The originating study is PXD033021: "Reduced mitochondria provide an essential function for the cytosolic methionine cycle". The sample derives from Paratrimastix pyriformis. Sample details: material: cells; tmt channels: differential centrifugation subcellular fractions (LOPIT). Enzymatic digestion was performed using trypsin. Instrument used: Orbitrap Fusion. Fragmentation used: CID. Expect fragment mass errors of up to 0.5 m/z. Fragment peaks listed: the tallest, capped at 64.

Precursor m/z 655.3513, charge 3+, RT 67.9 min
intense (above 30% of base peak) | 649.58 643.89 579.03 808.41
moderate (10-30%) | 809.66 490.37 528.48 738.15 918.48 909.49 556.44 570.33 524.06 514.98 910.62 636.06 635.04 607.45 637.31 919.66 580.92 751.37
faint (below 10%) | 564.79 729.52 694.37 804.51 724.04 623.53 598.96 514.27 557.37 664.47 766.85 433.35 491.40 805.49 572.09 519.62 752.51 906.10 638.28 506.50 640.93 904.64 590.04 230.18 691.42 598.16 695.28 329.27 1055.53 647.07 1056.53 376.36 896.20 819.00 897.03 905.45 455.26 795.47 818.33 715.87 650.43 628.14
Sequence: (+229.16)-VTC(+57.02)TINHTGGGFGGK(+229.16) [99%]
Elemental formula: C79[13C]8H140N22[15N]2O25S | Calculated monoisotopic mass: 1963.0351 Da | Cleavages seen: 11 of 14 | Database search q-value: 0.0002 | Measured neutral mass: 1963.032 Da | Order taken from the database: T2-T4, G14-K15
Marked peaks: {"prec-H2O+++": 649.58, "b8++": 579.03, "y7": 808.41, "y3": 490.37, "b7++": 528.48, "b12++": 738.15, "b6": 918.48, "y8": 909.49, "y9++": 524.06, "y9-H2O++": 514.98, "b10++": 636.06, "b9++": 607.45, "y4": 637.31, "b6 isotope": 919.66, "y10++": 580.92, "y6": 751.37, "y5": 694.37, "b5": 804.51, "b11++": 664.47, "y2": 433.35, "y3 isotope": 491.40, "b5 isotope": 805.49, "y6 isotope": 752.51, "y4 isotope": 638.28, "b4": 691.42, "y5 isotope": 695.28, "b1": 329.27, "b7": 1055.53, "y8++": 455.26, "y14++": 818.33}